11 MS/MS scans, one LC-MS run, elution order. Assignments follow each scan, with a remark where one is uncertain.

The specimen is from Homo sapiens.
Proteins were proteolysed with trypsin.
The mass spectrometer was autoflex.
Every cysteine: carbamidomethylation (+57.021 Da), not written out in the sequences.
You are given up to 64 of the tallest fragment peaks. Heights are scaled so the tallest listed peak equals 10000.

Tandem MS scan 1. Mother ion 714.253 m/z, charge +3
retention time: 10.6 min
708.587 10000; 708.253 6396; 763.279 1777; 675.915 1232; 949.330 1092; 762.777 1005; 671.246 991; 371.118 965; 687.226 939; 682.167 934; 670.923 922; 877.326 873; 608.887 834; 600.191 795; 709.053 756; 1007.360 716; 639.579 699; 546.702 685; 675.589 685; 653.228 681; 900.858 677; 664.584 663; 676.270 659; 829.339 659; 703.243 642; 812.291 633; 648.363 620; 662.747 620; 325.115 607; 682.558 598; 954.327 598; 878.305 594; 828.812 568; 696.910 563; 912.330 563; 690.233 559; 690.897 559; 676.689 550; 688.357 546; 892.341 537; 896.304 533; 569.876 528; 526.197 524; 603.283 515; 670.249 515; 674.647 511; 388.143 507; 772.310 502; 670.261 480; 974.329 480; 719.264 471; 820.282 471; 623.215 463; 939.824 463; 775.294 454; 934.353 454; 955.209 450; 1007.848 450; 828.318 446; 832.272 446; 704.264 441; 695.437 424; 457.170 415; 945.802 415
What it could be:
- QN[+0.9840]GSNDSDRYSDNEEDS[+79.9663]K (55%)
Measured neutral mass: 2139.737 Da
What each peak is:
708.587 10000 precursor-NH3^3; 708.253 6396 precursor-H2O^3; 763.279 1777 y12^2+i; 675.915 1232 n/a; 949.330 1092 y16^2; 762.777 1005 y12^2; 671.246 991 n/a; 371.118 965 b4-NH3; 687.226 939 y5; 682.167 934 n/a; 670.923 922 n/a; 877.326 873 y14^2; 608.887 834 n/a; 600.191 795 b6-NH3; 709.053 756 n/a; 1007.360 716 n/a; 639.579 699 n/a; 546.702 685 n/a; 675.589 685 n/a; 653.228 681 y10-NH3^2; 900.858 677 n/a; 664.584 663 n/a; 676.270 659 n/a; 829.339 659 n/a; 703.243 642 n/a; 812.291 633 n/a; 648.363 620 n/a; 662.747 620 n/a; 325.115 607 n/a; 682.558 598 n/a; 954.327 598 n/a; 878.305 594 n/a; 828.812 568 y14-H3PO4^2+i; 696.910 563 n/a; 912.330 563 y15-NH3^2; 690.233 559 n/a; 690.897 559 n/a; 676.689 550 n/a; 688.357 546 n/a; 892.341 537 n/a; 896.304 533 n/a; 569.876 528 n/a; 526.197 524 n/a; 603.283 515 n/a; 670.249 515 n/a; 674.647 511 n/a; 388.143 507 b4; 772.310 502 n/a; 670.261 480 y11-H3PO4^2; 974.329 480 n/a; 719.264 471 y11^2; 820.282 471 y13^2; 623.215 463 n/a; 939.824 463 n/a; 775.294 454 n/a; 934.353 454 n/a; 955.209 450 n/a; 1007.848 450 n/a; 828.318 446 y14-H3PO4^2; 832.272 446 n/a; 704.264 441 n/a; 695.437 424 n/a; 457.170 415 n/a; 945.802 415 n/a

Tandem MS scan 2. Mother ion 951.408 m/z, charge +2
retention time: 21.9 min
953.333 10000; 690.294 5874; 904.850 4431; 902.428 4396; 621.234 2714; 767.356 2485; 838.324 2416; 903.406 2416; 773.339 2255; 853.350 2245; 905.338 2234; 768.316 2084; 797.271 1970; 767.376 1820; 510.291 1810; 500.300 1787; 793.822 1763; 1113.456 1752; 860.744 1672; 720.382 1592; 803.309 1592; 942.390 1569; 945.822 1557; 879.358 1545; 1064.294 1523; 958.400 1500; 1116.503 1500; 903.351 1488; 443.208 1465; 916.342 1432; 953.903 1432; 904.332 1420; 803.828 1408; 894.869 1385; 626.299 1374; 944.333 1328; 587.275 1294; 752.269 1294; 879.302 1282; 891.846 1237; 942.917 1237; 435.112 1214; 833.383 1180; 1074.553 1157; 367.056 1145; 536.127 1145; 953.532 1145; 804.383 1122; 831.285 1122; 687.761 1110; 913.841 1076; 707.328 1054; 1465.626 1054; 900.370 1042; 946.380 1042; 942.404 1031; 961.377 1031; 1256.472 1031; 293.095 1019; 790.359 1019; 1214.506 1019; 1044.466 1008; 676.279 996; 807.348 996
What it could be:
- LLATECTGGKT[+79.9663]PDSEDK (98%)
Theoretical neutral mass: 1900.8125 Da; Cleavages seen: 7 of 16; Measured neutral mass: 1900.801 Da
What each peak is:
953.333 10000 n/a; 690.294 5874 y6; 904.850 4431 n/a; 902.428 4396 precursor-H3PO4^2; 621.234 2714 n/a; 767.356 2485 n/a; 838.324 2416 y15^2; 903.406 2416 b9; 773.339 2255 y7-H3PO4; 853.350 2245 n/a; 905.338 2234 n/a; 768.316 2084 n/a; 797.271 1970 n/a; 767.376 1820 n/a; 510.291 1810 b5-H2O; 500.300 1787 n/a; 793.822 1763 n/a; 1113.456 1752 y10; 860.744 1672 n/a; 720.382 1592 n/a; 803.309 1592 n/a; 942.390 1569 n/a; 945.822 1557 n/a; 879.358 1545 n/a; 1064.294 1523 n/a; 958.400 1500 n/a; 1116.503 1500 y11-H3PO4; 903.351 1488 n/a; 443.208 1465 n/a; 916.342 1432 n/a; 953.903 1432 n/a; 904.332 1420 n/a; 803.828 1408 n/a; 894.869 1385 y16^2; 626.299 1374 n/a; 944.333 1328 n/a; 587.275 1294 n/a; 752.269 1294 n/a; 879.302 1282 n/a; 891.846 1237 n/a; 942.917 1237 precursor-NH3^2; 435.112 1214 n/a; 833.383 1180 n/a; 1074.553 1157 n/a; 367.056 1145 n/a; 536.127 1145 n/a; 953.532 1145 n/a; 804.383 1122 n/a; 831.285 1122 n/a; 687.761 1110 y12^2; 913.841 1076 n/a; 707.328 1054 b14-H3PO4^2; 1465.626 1054 n/a; 900.370 1042 n/a; 946.380 1042 n/a; 942.404 1031 precursor-H2O^2; 961.377 1031 n/a; 1256.472 1031 n/a; 293.095 1019 n/a; 790.359 1019 n/a; 1214.506 1019 y11; 1044.466 1008 n/a; 676.279 996 n/a; 807.348 996 n/a

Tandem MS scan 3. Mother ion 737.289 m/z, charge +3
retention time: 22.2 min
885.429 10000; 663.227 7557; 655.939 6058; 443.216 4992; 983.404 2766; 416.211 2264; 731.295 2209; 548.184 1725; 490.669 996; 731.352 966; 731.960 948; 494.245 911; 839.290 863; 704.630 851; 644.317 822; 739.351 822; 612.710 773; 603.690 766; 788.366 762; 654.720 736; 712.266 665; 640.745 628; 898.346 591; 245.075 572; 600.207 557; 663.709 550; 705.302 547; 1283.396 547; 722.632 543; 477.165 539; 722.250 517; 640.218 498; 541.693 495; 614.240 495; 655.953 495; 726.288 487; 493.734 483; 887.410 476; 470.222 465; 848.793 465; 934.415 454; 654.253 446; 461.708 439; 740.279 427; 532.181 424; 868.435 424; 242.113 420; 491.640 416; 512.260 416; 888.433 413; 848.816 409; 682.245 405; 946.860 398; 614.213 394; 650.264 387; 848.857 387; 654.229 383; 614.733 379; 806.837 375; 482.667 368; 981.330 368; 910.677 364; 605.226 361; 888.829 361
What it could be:
- DEPEERS[+79.9663]GDETPGSEVPGDK (98%)
Theoretical neutral mass: 2208.8696 Da; Cleavages seen: 10 of 19; Measured neutral mass: 2208.845 Da
What each peak is:
885.429 10000 y9; 663.227 7557 b11^2; 655.939 6058 y18^3; 443.216 4992 y9^2; 983.404 2766 y18^2; 416.211 2264 y4; 731.295 2209 precursor-H2O^3; 548.184 1725 b9^2; 490.669 996 b8^2; 731.352 966 y7; 731.960 948 n/a; 494.245 911 n/a; 839.290 863 b15-H2O^2; 704.630 851 precursor-H3PO4^3; 644.317 822 y6; 739.351 822 n/a; 612.710 773 b10^2; 603.690 766 b10-H2O^2; 788.366 762 y8; 654.720 736 b11-NH3^2; 712.266 665 n/a; 640.745 628 n/a; 898.346 591 n/a; 245.075 572 b2; 600.207 557 b5; 663.709 550 n/a; 705.302 547 n/a; 1283.396 547 n/a; 722.632 543 n/a; 477.165 539 n/a; 722.250 517 n/a; 640.218 498 n/a; 541.693 495 n/a; 614.240 495 b11-H3PO4^2; 655.953 495 n/a; 726.288 487 n/a; 493.734 483 y10^2; 887.410 476 n/a; 470.222 465 internal PGSEV; 848.793 465 n/a; 934.415 454 y18-H3PO4^2; 654.253 446 n/a; 461.708 439 n/a; 740.279 427 b13^2; 532.181 424 n/a; 868.435 424 n/a; 242.113 420 internal PGS; 491.640 416 n/a; 512.260 416 n/a; 888.433 413 n/a; 848.816 409 n/a; 682.245 405 n/a; 946.860 398 n/a; 614.213 394 n/a; 650.264 387 n/a; 848.857 387 b16-H3PO4^2; 654.229 383 b11-H2O^2; 614.733 379 n/a; 806.837 375 n/a; 482.667 368 n/a; 981.330 368 n/a; 910.677 364 n/a; 605.226 361 n/a; 888.829 361 b16-H2O^2

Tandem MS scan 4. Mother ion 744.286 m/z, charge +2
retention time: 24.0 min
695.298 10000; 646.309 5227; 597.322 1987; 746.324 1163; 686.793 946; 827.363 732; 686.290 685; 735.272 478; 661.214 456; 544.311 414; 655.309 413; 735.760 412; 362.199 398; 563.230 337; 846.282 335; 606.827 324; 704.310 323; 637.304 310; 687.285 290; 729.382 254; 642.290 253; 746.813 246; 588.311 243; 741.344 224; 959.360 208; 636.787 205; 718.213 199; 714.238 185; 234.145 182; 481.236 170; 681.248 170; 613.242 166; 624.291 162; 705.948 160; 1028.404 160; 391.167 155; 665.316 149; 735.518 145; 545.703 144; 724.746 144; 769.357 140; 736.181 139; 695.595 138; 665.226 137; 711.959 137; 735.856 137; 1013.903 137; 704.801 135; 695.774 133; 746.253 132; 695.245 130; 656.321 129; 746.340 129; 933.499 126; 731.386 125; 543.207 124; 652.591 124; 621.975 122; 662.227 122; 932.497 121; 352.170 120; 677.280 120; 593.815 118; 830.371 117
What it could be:
- RGS[+79.9663]S[+79.9663]LGQIS[+79.9663]GASK (80%)
Measured neutral mass: 1486.557 Da
What each peak is:
695.298 10000 precursor-H3PO4^2; 646.309 5227 n/a; 597.322 1987 n/a; 746.324 1163 n/a; 686.793 946 n/a; 827.363 732 y8; 686.290 685 n/a; 735.272 478 precursor-H2O^2; 661.214 456 b5; 544.311 414 y6-H3PO4; 655.309 413 n/a; 735.760 412 precursor-NH3^2; 362.199 398 y4; 563.230 337 b5-H3PO4; 846.282 335 b7; 606.827 324 n/a; 704.310 323 n/a; 637.304 310 n/a; 687.285 290 n/a; 729.382 254 y8-H3PO4; 642.290 253 y6; 746.813 246 n/a; 588.311 243 n/a; 741.344 224 n/a; 959.360 208 b8; 636.787 205 n/a; 718.213 199 n/a; 714.238 185 n/a; 234.145 182 y2; 481.236 170 n/a; 681.248 170 n/a; 613.242 166 n/a; 624.291 162 n/a; 705.948 160 n/a; 1028.404 160 b9-H3PO4; 391.167 155 n/a; 665.316 149 n/a; 735.518 145 n/a; 545.703 144 n/a; 724.746 144 n/a; 769.357 140 n/a; 736.181 139 n/a; 695.595 138 n/a; 665.226 137 n/a; 711.959 137 n/a; 735.856 137 n/a; 1013.903 137 n/a; 704.801 135 n/a; 695.774 133 n/a; 746.253 132 n/a; 695.245 130 n/a; 656.321 129 n/a; 746.340 129 n/a; 933.499 126 n/a; 731.386 125 n/a; 543.207 124 b10-H3PO4^2; 652.591 124 n/a; 621.975 122 n/a; 662.227 122 b12-H2O^2; 932.497 121 n/a; 352.170 120 n/a; 677.280 120 n/a; 593.815 118 n/a; 830.371 117 n/a

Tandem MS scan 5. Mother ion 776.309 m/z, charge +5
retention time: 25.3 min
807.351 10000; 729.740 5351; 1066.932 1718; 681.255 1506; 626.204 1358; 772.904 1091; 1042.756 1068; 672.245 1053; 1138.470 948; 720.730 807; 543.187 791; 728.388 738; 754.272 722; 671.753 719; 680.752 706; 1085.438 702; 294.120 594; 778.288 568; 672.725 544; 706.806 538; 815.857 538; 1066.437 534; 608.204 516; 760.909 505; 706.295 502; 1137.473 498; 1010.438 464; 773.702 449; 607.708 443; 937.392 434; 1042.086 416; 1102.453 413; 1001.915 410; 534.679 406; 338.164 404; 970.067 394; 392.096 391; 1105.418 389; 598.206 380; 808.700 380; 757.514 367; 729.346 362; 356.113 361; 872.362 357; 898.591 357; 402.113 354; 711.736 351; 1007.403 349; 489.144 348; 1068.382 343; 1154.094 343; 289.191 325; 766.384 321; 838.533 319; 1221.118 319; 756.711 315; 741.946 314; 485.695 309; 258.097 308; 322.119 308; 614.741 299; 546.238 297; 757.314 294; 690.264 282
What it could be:
- HS[+79.9663]SPHQSEDEEDPRN[+0.9840]GPLEEDGERYDEDEEAAK (45%)
- HSS[+79.9663]PHQSEDEEDPRNGPLEEDGERYDEDEEAAK at M+1 (25%)
- HS[+79.9663]SPHQSEDEEDPRNGPLEEDGERYDEDEEAAK at M+1 (20%)
Measured neutral mass: 3876.509 Da
What each peak is (first sequence):
807.351 10000 y21^3; 729.740 5351 b12^2; 1066.932 1718 n/a; 681.255 1506 n/a; 626.204 1358 b5; 772.904 1091 precursor-NH3^5; 1042.756 1068 n/a; 672.245 1053 n/a; 1138.470 948 n/a; 720.730 807 b12-H2O^2; 543.187 791 b9^2; 728.388 738 n/a; 754.272 722 b6; 671.753 719 n/a; 680.752 706 b12-H3PO4^2; 1085.438 702 n/a; 294.120 594 b3-H3PO4; 778.288 568 n/a; 672.725 544 n/a; 706.806 538 n/a; 815.857 538 n/a; 1066.437 534 n/a; 608.204 516 b5-H2O; 760.909 505 n/a; 706.295 502 y12^2; 1137.473 498 n/a; 1010.438 464 n/a; 773.702 449 n/a; 607.708 443 b10^2; 937.392 434 n/a; 1042.086 416 y27^3; 1102.453 413 n/a; 1001.915 410 n/a; 534.679 406 b9-NH3^2; 338.164 404 n/a; 970.067 394 y25^3; 392.096 391 b3; 1105.418 389 n/a; 598.206 380 n/a; 808.700 380 n/a; 757.514 367 n/a; 729.346 362 n/a; 356.113 361 n/a; 872.362 357 b8-H3PO4; 898.591 357 n/a; 402.113 354 n/a; 711.736 351 n/a; 1007.403 349 n/a; 489.144 348 b4; 1068.382 343 n/a; 1154.094 343 b29^3; 289.191 325 y3; 766.384 321 n/a; 838.533 319 n/a; 1221.118 319 n/a; 756.711 315 precursor-H3PO4^5; 741.946 314 n/a; 485.695 309 n/a; 258.097 308 n/a; 322.119 308 n/a; 614.741 299 n/a; 546.238 297 n/a; 757.314 294 n/a; 690.264 282 n/a

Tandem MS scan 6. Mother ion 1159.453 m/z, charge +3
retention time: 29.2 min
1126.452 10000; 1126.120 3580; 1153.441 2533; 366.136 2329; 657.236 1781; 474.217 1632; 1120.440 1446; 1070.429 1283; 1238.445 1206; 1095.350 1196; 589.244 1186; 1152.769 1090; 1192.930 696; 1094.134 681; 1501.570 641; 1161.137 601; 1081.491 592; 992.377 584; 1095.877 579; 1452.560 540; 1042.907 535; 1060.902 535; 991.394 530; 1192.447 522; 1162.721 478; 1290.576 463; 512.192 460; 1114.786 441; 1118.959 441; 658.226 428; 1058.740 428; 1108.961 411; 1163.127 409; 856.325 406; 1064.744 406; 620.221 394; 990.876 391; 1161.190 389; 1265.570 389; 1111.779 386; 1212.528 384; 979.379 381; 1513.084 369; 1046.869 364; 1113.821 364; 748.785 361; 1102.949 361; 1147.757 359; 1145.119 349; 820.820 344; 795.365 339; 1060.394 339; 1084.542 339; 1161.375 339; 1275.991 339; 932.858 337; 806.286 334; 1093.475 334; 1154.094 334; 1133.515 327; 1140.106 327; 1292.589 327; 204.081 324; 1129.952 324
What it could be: not identified
Measured neutral mass: 3475.337 Da

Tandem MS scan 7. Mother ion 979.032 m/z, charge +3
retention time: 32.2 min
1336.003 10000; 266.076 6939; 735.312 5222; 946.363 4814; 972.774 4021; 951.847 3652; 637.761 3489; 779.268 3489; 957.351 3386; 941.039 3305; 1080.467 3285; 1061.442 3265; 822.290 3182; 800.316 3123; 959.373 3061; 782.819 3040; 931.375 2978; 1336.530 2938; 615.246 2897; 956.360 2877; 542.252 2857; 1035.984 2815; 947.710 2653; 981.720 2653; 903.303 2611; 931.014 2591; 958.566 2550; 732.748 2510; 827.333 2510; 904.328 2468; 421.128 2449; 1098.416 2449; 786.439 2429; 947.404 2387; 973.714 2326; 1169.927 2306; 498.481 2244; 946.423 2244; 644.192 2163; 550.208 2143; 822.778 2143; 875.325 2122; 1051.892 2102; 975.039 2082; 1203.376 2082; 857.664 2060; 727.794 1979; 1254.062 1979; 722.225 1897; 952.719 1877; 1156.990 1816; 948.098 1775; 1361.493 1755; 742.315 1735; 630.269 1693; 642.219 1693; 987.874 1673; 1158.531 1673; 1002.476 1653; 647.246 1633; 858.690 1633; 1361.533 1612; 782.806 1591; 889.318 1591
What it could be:
- S[+79.9663]RTLS[+79.9663]QSS[+79.9663]ESGTLSSGPPGHTM[+15.9949]EVSC (10%)
- S[+79.9663]RTLS[+79.9663]QS[+79.9663]SESGTLSSGPPGHTM[+15.9949]EVSC (10%)
- S[+79.9663]RTLS[+79.9663]QSSES[+79.9663]GTLSSGPPGHTM[+15.9949]EVSC (10%)
- S[+79.9663]RTLS[+79.9663]QSSESGT[+79.9663]LSSGPPGHTM[+15.9949]EVSC (5%)
Measured neutral mass: 2934.074 Da
What each peak is (first sequence):
1336.003 10000 n/a; 266.076 6939 y2; 735.312 5222 b6-H3PO4; 946.363 4814 precursor-H3PO4^3; 972.774 4021 n/a; 951.847 3652 b17^2; 637.761 3489 y12^2; 779.268 3489 b13-NH3^2; 957.351 3386 n/a; 941.039 3305 n/a; 1080.467 3285 n/a; 1061.442 3265 n/a; 822.290 3182 b14-H2O^2; 800.316 3123 n/a; 959.373 3061 n/a; 782.819 3040 n/a; 931.375 2978 n/a; 1336.530 2938 n/a; 615.246 2897 n/a; 956.360 2877 n/a; 542.252 2857 n/a; 1035.984 2815 n/a; 947.710 2653 n/a; 981.720 2653 n/a; 903.303 2611 b7-NH3; 931.014 2591 n/a; 958.566 2550 n/a; 732.748 2510 n/a; 827.333 2510 n/a; 904.328 2468 n/a; 421.128 2449 n/a; 1098.416 2449 n/a; 786.439 2429 n/a; 947.404 2387 n/a; 973.714 2326 n/a; 1169.927 2306 n/a; 498.481 2244 n/a; 946.423 2244 n/a; 644.192 2163 n/a; 550.208 2143 n/a; 822.778 2143 b14-NH3^2; 875.325 2122 n/a; 1051.892 2102 y20^2; 975.039 2082 n/a; 1203.376 2082 n/a; 857.664 2060 n/a; 727.794 1979 n/a; 1254.062 1979 n/a; 722.225 1897 b12-H2O^2; 952.719 1877 n/a; 1156.990 1816 n/a; 948.098 1775 n/a; 1361.493 1755 n/a; 742.315 1735 n/a; 630.269 1693 n/a; 642.219 1693 n/a; 987.874 1673 n/a; 1158.531 1673 n/a; 1002.476 1653 n/a; 647.246 1633 n/a; 858.690 1633 n/a; 1361.533 1612 y13; 782.806 1591 n/a; 889.318 1591 n/a

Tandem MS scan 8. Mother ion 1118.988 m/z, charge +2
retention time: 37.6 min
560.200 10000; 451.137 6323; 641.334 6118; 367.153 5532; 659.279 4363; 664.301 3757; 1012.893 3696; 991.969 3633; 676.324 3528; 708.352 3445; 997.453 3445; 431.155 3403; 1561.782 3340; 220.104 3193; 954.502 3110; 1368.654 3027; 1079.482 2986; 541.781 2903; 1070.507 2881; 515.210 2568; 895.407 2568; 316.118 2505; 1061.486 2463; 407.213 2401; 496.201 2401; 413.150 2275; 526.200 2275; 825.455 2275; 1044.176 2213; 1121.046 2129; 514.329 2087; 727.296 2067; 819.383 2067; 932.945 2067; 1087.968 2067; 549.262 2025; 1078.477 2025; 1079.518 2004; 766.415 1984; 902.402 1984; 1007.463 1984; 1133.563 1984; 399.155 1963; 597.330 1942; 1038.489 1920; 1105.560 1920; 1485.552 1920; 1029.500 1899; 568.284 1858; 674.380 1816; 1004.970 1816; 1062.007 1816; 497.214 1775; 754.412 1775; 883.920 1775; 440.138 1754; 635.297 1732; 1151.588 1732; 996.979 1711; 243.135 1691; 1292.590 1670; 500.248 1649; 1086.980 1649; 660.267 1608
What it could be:
- M[+15.9949]PGEEVLESS[+79.9663]QEALHVTER (65%)
- M[+15.9949]PGEEVLES[+79.9663]SQEALHVTER (20%)
Measured neutral mass: 2235.961 Da
What each peak is (first sequence):
560.200 10000 b5; 451.137 6323 n/a; 641.334 6118 y5; 367.153 5532 n/a; 659.279 4363 b6; 664.301 3757 n/a; 1012.893 3696 n/a; 991.969 3633 n/a; 676.324 3528 n/a; 708.352 3445 b7-CH4SO; 997.453 3445 n/a; 431.155 3403 b4; 1561.782 3340 n/a; 220.104 3193 n/a; 954.502 3110 y8; 1368.654 3027 n/a; 1079.482 2986 n/a; 541.781 2903 y9^2; 1070.507 2881 n/a; 515.210 2568 n/a; 895.407 2568 y15-NH3^2; 316.118 2505 n/a; 1061.486 2463 n/a; 407.213 2401 n/a; 496.201 2401 b5-CH4SO; 413.150 2275 b4-H2O; 526.200 2275 n/a; 825.455 2275 y7; 1044.176 2213 n/a; 1121.046 2129 n/a; 514.329 2087 n/a; 727.296 2067 n/a; 819.383 2067 n/a; 932.945 2067 n/a; 1087.968 2067 n/a; 549.262 2025 n/a; 1078.477 2025 n/a; 1079.518 2004 n/a; 766.415 1984 n/a; 902.402 1984 n/a; 1007.463 1984 n/a; 1133.563 1984 n/a; 399.155 1963 n/a; 597.330 1942 n/a; 1038.489 1920 n/a; 1105.560 1920 n/a; 1485.552 1920 n/a; 1029.500 1899 n/a; 568.284 1858 n/a; 674.380 1816 n/a; 1004.970 1816 n/a; 1062.007 1816 n/a; 497.214 1775 n/a; 754.412 1775 y6; 883.920 1775 n/a; 440.138 1754 n/a; 635.297 1732 n/a; 1151.588 1732 y10-H3PO4; 996.979 1711 n/a; 243.135 1691 n/a; 1292.590 1670 n/a; 500.248 1649 n/a; 1086.980 1649 n/a; 660.267 1608 n/a

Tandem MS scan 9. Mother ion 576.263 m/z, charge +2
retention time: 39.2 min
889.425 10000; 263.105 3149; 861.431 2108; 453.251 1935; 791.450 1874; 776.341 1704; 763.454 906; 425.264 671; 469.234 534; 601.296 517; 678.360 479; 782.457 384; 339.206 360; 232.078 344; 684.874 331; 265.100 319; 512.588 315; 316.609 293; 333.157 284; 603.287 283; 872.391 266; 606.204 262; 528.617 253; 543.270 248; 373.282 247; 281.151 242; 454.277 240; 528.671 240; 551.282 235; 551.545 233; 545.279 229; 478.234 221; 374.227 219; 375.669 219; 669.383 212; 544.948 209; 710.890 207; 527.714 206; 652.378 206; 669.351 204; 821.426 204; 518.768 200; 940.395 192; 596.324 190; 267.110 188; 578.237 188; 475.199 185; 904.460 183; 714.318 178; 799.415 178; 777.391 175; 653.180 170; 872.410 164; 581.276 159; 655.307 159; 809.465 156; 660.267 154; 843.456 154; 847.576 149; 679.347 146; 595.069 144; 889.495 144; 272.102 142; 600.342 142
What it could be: no peptide assigned
Measured neutral mass: 1150.511 Da

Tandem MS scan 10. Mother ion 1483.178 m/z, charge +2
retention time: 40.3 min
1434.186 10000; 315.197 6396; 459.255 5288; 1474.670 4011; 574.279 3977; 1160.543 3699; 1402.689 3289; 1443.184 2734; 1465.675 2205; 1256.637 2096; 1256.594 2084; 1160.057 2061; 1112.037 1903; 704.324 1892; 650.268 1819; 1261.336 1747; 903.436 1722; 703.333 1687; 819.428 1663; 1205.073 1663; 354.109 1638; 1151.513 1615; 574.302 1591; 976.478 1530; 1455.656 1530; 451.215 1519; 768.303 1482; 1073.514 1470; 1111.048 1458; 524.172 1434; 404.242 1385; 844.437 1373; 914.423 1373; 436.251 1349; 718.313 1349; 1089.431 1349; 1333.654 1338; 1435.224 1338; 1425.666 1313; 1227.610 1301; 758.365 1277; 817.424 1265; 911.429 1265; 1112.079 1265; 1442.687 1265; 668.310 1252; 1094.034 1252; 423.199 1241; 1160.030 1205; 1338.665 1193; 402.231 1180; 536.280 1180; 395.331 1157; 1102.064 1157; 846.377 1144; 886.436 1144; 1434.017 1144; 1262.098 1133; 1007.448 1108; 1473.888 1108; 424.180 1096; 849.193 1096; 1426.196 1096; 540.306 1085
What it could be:
- S[+79.9663]QVSEDGTLRSLEPEPQQSLEDGSPAK at M+1 (45%)
- SQVSEDGTLRS[+79.9663]LEPEPQQSLEDGSPAK at M+1 (25%)
Measured neutral mass: 2964.341 Da (M+1 peak)
What each peak is (first sequence):
1434.186 10000 n/a; 315.197 6396 y3; 459.255 5288 y5; 1474.670 4011 n/a; 574.279 3977 y6; 1160.543 3699 n/a; 1402.689 3289 n/a; 1443.184 2734 n/a; 1465.675 2205 y14-NH3; 1256.637 2096 n/a; 1256.594 2084 y12; 1160.057 2061 n/a; 1112.037 1903 n/a; 704.324 1892 n/a; 650.268 1819 n/a; 1261.336 1747 n/a; 903.436 1722 y9; 703.333 1687 y7; 819.428 1663 n/a; 1205.073 1663 n/a; 354.109 1638 n/a; 1151.513 1615 n/a; 574.302 1591 n/a; 976.478 1530 n/a; 1455.656 1530 n/a; 451.215 1519 n/a; 768.303 1482 n/a; 1073.514 1470 n/a; 1111.048 1458 y21-H2O^2; 524.172 1434 n/a; 404.242 1385 n/a; 844.437 1373 n/a; 914.423 1373 n/a; 436.251 1349 n/a; 718.313 1349 n/a; 1089.431 1349 n/a; 1333.654 1338 n/a; 1435.224 1338 n/a; 1425.666 1313 n/a; 1227.610 1301 n/a; 758.365 1277 n/a; 817.424 1265 n/a; 911.429 1265 n/a; 1112.079 1265 n/a; 1442.687 1265 n/a; 668.310 1252 n/a; 1094.034 1252 n/a; 423.199 1241 n/a; 1160.030 1205 n/a; 1338.665 1193 n/a; 402.231 1180 y4; 536.280 1180 n/a; 395.331 1157 n/a; 1102.064 1157 n/a; 846.377 1144 b15-NH3^2; 886.436 1144 n/a; 1434.017 1144 n/a; 1262.098 1133 n/a; 1007.448 1108 n/a; 1473.888 1108 n/a; 424.180 1096 n/a; 849.193 1096 n/a; 1426.196 1096 n/a; 540.306 1085 n/a

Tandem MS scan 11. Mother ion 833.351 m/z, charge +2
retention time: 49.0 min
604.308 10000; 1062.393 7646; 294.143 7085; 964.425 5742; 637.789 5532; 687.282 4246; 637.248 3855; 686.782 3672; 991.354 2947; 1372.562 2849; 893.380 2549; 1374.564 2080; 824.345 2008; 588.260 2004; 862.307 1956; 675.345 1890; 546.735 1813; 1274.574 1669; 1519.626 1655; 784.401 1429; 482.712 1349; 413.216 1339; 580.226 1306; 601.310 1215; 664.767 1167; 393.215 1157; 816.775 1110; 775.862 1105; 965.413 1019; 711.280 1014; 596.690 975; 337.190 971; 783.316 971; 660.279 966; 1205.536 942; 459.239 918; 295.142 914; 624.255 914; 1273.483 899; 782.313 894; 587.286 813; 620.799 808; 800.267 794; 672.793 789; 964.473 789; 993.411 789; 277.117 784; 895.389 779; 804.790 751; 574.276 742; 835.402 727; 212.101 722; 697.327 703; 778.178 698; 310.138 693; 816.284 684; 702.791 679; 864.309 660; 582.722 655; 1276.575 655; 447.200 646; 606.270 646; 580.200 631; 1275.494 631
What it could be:
- S[+79.9663]LPSHMEEAPNVFQ (65%)
- SLPS[+79.9663]HMEEAPNVFQ (35%)
Measured neutral mass: 1664.687 Da
What each peak is (first sequence):
604.308 10000 y5; 1062.393 7646 b9; 294.143 7085 y2; 964.425 5742 b9-H3PO4; 637.789 5532 b12-H3PO4^2; 687.282 4246 b12^2+i; 637.248 3855 b11^2; 686.782 3672 b12^2; 991.354 2947 b8; 1372.562 2849 b12; 893.380 2549 b8-H3PO4; 1374.564 2080 n/a; 824.345 2008 precursor-H2O^2; 588.260 2004 b11-H3PO4^2; 862.307 1956 b7; 675.345 1890 y6; 546.735 1813 n/a; 1274.574 1669 b12-H3PO4; 1519.626 1655 b13; 784.401 1429 n/a; 482.712 1349 b9-H3PO4^2; 413.216 1339 n/a; 580.226 1306 b10^2; 601.310 1215 n/a; 664.767 1167 n/a; 393.215 1157 y3; 816.775 1110 n/a; 775.862 1105 n/a; 965.413 1019 n/a; 711.280 1014 n/a; 596.690 975 n/a; 337.190 971 n/a; 783.316 971 n/a; 660.279 966 n/a; 1205.536 942 n/a; 459.239 918 n/a; 295.142 914 n/a; 624.255 914 n/a; 1273.483 899 b11; 782.313 894 n/a; 587.286 813 y5-NH3; 620.799 808 n/a; 800.267 794 n/a; 672.793 789 n/a; 964.473 789 n/a; 993.411 789 n/a; 277.117 784 y2-NH3; 895.389 779 n/a; 804.790 751 n/a; 574.276 742 n/a; 835.402 727 n/a; 212.101 722 internal PN; 697.327 703 n/a; 778.178 698 n/a; 310.138 693 n/a; 816.284 684 n/a; 702.791 679 n/a; 864.309 660 n/a; 582.722 655 n/a; 1276.575 655 n/a; 447.200 646 b8-H3PO4^2; 606.270 646 n/a; 580.200 631 n/a; 1275.494 631 n/a